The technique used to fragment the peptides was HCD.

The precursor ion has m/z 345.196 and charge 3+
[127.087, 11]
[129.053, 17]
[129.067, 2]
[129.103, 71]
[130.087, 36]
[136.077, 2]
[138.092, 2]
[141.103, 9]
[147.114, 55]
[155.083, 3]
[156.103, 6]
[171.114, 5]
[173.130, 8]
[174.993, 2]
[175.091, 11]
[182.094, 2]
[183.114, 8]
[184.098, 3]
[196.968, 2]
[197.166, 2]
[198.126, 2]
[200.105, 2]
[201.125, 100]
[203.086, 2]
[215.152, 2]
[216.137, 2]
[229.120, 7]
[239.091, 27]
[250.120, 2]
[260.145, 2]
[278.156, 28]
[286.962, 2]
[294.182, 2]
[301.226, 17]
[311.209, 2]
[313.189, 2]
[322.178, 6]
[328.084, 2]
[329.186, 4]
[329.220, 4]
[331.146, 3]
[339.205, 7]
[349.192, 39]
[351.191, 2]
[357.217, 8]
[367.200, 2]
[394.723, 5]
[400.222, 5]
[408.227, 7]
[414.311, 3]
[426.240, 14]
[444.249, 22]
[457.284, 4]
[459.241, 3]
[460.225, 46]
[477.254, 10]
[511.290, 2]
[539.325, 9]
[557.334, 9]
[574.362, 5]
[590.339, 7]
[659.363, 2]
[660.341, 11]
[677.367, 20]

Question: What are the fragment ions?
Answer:
y1-H2O 129.103
y1-NH3 130.087
y1 147.114
int AM-CO 175.091
int SK-H2O 198.126
int QA 200.105
a2 201.125
int AM 203.086
int SK 216.137
b2 229.120
y2-H2O 260.145
y2 278.156
int LQA 313.189
int SLQ 329.186
a3 329.220
int QAM 331.146
b3-H2O 339.205
y3 349.192
b3 357.217
y7-NH3++ 394.723
int SLQA 400.222
b4-H2O 426.240
b4 444.249
y4-H2O 459.241
y4-NH3 460.225
y4 477.254
b5-H2O 539.325
b5 557.334
y5 590.339
y6-H2O 659.363
y6-NH3 660.341
y6 677.367

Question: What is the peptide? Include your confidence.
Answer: [Acetyl]-VSKSLQAMK
Confidence: firm, 99%

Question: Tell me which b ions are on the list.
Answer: b2, b3, b4 and b5.

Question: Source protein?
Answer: Calcium-binding protein 39-like (CAB39L, Q9H9S4), residues 42 to 50.

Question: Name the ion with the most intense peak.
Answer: The peak at m/z 201.125 belongs to a2, i.e. the first 2 residues (VS), charge 1+, minus CO.

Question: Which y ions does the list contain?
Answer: y1, y2, y3, y4, y5 and y6.